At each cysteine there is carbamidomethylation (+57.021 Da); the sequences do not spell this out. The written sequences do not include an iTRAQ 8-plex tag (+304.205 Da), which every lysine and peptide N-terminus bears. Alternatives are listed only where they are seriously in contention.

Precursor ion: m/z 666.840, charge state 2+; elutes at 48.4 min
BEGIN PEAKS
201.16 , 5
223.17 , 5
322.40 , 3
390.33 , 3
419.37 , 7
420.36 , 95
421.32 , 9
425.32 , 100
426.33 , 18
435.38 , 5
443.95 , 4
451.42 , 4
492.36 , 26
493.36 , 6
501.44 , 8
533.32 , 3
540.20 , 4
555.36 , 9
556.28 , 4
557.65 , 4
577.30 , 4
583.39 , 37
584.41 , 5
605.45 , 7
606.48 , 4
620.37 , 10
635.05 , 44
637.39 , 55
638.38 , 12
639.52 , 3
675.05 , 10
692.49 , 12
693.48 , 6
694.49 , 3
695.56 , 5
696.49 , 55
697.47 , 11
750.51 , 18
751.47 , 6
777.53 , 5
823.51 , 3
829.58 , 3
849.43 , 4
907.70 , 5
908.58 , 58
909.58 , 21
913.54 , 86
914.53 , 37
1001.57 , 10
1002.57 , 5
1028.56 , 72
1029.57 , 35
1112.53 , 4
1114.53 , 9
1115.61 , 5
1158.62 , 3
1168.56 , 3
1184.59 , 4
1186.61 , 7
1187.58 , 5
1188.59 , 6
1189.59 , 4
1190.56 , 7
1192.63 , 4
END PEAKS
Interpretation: DYIPDSYR, 99%
PTMs: only the fixed ones; Molecular formula: C53[13C]7H89N14[15N]O19; Theoretical neutral mass: 1331.6664 Da; Matched intensity: 62%; Observed mass: 1331.665 Da; Order not shown by the fragments: P4-D5, S6-Y7
Labelled peaks: 425.32: y3 +SYR | 637.39: y5 +PD | 750.51: y6 +I | 913.54: y7 +Y | 420.36: b1 +D | 583.39: b2 +Y | 696.49: b3 +I | 908.58: b5 +PD | 1158.62: b7 +SY | 620.37: y5-NH3 | 555.36: a2 | 421.32: b1 13C | 426.33: y3 13C | 584.41: b2 13C | 638.38: y5 13C | 697.47: b3 13C | 751.47: y6 13C | 909.58: b5 13C | 914.53: y7 13C

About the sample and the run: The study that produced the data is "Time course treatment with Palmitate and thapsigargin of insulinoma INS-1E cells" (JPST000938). Origin (species): Rattus rattus. The sample: material: INS-1E insulinoma cells; strain: INS-1E. The sample was digested using trypsin. Acquisition details: instrument LTQ Orbitrap Velos, fragmentation CID. Fragment tolerance: 0.5 m/z.